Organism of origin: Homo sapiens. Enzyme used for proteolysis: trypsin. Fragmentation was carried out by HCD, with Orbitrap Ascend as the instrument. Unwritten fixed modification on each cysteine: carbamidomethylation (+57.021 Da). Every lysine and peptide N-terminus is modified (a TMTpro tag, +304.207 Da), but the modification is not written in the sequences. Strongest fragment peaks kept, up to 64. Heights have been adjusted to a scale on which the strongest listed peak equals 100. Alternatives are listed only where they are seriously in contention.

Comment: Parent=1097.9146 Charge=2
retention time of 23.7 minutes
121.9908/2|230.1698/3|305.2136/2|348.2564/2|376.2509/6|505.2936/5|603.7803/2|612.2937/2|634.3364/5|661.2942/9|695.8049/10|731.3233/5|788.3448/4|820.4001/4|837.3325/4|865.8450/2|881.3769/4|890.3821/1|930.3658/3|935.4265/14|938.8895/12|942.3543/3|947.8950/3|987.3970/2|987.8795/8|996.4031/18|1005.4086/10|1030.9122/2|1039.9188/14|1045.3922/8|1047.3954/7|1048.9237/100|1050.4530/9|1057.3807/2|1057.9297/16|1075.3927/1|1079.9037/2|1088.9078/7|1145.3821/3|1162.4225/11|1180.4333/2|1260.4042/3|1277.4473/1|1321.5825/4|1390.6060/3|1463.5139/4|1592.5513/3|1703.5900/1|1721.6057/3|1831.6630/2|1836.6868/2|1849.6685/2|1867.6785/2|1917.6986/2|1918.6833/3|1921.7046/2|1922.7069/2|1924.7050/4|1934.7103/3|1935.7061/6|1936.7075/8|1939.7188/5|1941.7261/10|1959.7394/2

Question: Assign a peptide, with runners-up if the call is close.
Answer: AEEGEDDRDS(ph)ANGEDDS
Probability correct: 99%

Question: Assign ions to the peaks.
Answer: 305.2136 intact tag; 348.2564 a1; 376.2509 b1; 505.2936 b2; 603.7803 b8²⁺; 634.3364 b3; 661.2942 b9²⁺; 695.8049 b10-H3PO4²⁺; 731.3233 b11-H3PO4²⁺; 788.3448 b12-H3PO4²⁺; 820.4001 b5; 837.3325 b12²⁺; 865.8450 b13²⁺; 881.3769 b14-H3PO4²⁺; 930.3658 b14²⁺; 935.4265 b6; 938.8895 b15-H3PO4²⁺; 987.8795 b15²⁺; 996.4031 b16-H3PO4²⁺; 1045.3922 b16²⁺; 1047.3954 y10-H3PO4; 1048.9237 prec-H3PO4²⁺; 1050.4530 b7; 1088.9078 prec-H2O²⁺; 1145.3821 y10; 1162.4225 y11-H3PO4; 1260.4042 y11; 1277.4473 y12-H3PO4; 1321.5825 b9; 1390.6060 b10-H3PO4; 1463.5139 y14-H3PO4; 1592.5513 y15-H3PO4; 1721.6057 y16-H3PO4

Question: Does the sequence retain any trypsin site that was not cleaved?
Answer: Uncut after R8; total 1.